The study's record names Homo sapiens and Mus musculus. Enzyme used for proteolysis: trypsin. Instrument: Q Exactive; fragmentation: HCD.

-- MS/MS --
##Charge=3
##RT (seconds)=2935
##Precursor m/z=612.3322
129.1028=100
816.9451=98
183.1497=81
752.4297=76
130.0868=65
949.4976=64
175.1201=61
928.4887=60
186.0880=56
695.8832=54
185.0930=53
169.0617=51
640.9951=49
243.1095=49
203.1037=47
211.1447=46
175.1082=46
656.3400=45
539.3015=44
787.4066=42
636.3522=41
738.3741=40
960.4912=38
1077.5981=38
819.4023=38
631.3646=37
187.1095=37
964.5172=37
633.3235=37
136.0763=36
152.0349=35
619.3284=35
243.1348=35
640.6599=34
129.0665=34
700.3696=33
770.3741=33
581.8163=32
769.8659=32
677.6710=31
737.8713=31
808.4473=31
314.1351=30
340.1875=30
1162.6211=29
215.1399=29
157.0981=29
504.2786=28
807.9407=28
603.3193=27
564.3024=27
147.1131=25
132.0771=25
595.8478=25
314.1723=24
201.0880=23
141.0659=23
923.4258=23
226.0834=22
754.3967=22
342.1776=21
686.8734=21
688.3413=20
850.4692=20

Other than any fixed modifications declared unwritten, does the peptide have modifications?
No, there is none to report.

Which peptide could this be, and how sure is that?
TTELEALKSTKESLER
Confidence: almost certain
Next best: none

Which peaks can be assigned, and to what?
y1	175.12
y4	504.28
y5	633.32
y8	949.50
y9	1077.60
y9++	539.30
y10++	595.85
y11++	631.36
y12++	695.88
y13++	752.43
y14++	816.95
b2	203.10
y12-H2O++	686.87
y14-H2O++	807.94
y14-NH3++	808.45
b2-H2O	185.09
b3-H2O	314.14
a2	175.11
int LEA	314.17

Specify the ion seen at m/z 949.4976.
The annotation at m/z 949.4976 is y8, which stands for the last 8 residues (STKESLER), charge 1+.

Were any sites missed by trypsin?
The enzyme failed to cut after K8 and K11, giving a count of 2.

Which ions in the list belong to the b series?
b2.